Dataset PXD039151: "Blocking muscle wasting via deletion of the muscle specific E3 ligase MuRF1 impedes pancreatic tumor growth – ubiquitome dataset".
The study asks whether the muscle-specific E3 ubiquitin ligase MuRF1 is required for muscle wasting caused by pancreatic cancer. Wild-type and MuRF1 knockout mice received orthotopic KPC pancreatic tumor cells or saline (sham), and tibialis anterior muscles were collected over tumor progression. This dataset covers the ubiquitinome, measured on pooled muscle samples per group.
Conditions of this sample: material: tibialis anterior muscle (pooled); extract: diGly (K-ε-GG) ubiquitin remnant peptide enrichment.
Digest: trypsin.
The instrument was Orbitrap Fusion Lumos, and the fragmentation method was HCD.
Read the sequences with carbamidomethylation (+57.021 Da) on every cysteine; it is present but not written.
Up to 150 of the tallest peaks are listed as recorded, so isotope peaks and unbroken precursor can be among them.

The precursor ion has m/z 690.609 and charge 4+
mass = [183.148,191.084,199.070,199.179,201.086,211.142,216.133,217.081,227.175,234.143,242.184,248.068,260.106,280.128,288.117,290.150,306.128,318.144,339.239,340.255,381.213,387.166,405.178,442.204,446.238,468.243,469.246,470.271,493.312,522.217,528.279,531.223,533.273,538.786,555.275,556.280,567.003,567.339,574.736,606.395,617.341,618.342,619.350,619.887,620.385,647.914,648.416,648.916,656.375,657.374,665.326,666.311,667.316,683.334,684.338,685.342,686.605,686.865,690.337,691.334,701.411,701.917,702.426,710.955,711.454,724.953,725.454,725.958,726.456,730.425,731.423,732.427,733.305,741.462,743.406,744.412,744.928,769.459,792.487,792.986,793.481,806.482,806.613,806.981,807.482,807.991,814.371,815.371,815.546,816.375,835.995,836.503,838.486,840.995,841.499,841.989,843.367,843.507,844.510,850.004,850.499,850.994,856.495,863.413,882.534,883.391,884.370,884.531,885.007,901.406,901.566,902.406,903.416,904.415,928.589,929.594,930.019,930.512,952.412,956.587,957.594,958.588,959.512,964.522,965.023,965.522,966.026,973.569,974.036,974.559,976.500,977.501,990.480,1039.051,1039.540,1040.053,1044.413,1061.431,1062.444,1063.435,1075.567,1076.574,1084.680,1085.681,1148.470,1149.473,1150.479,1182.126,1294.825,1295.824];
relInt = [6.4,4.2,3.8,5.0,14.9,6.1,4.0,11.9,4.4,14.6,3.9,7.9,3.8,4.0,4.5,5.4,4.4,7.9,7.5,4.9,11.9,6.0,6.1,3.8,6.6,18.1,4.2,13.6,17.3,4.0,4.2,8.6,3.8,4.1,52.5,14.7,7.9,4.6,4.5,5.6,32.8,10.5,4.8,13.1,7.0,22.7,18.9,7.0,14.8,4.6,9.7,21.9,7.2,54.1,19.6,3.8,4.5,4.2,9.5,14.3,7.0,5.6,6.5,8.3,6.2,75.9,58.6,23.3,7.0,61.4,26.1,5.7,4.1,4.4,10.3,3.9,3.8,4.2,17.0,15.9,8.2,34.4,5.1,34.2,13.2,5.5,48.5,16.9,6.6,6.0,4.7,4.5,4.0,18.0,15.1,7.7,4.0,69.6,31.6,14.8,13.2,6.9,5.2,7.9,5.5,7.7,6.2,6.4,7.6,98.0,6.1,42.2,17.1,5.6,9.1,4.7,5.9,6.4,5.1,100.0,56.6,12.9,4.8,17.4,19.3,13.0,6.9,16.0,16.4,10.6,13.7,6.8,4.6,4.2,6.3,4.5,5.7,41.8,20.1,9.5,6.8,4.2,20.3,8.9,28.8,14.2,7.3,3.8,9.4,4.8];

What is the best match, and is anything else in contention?
VRVDFIIIKPLPGYSCSMQSSFSK
Estimated confidence: 99%

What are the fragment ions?
183.148: int(PL-CO); 199.179: int(II-CO); 211.142: int(PL); 216.133: y2-H2O; 227.175: int(II); 234.143: y2; 242.184: int(IK); 248.068: int(SC); 260.106: int(MQ); 318.144: int(PGY); 339.239: int(IKP); 381.213: y3; 405.178: int(PGYS); 442.204: y8-H2O++; 468.243: y4; 469.246: y4 M+1; 470.271: b4; 522.217: y9-H2O++; 528.279: int(PLPGY); 531.223: y9++; 555.275: y5; 556.280: y5 M+1; 567.003: b15+++; 567.339: b15+++ M+1; 574.736: y10++; 617.341: b5; 618.342: b5 M+1; 619.350: b5 M+2; 647.914: b11++; 648.416: b11++ M+1; 648.916: b11++ M+2; 665.326: y6-H2O; 666.311: y6-NH3; 667.316: y6-NH3 M+1; 683.334: y6; 684.338: y6 M+1; 685.342: y6 M+2; 702.426: a6; 724.953: b13++; 725.454: b13++ M+1; 725.958: b13++ M+2; 726.456: b13++ M+3; 730.425: b6; 731.423: b6 M+1; 732.427: b6 M+2; 733.305: y13++; 806.482: b14++; 806.981: b14++ M+1; 807.482: b14++ M+2; 814.371: y7; 815.371: y7 M+1; 816.375: y7 M+2; 840.995: b15-H2O++; 841.499: b15-H2O++ M+1; 843.507: b7; 844.510: b7 M+1; 850.004: b15++; 850.499: b15++ M+1; 850.994: b15++ M+2; 883.391: y8-H2O; 884.370: y8-NH3; 901.406: y8; 902.406: y8 M+1; 903.416: y8 M+2; 904.415: y8 M+3; 928.589: a8; 929.594: a8 M+1; 930.019: b16++; 956.587: b8; 957.594: b8 M+1; 964.522: b17-H2O++; 965.023: b17-H2O++ M+1; 965.522: b17-H2O++ M+2; 966.026: b17-H2O++ M+3; 1039.051: b18++; 1044.413: y9-NH3; 1061.431: y9; 1062.444: y9 M+1; 1084.680: b9; 1085.681: b9 M+1; 1148.470: y10; 1149.473: y10 M+1; 1150.479: y10 M+2; 1294.825: b11; 1295.824: b11 M+1
Probable second peptide in the scan: IGVEEFSTLVAES/2 at m/z 690.85, with 306.128: y3; 863.413: b8; 976.500: b9; 1075.567: b10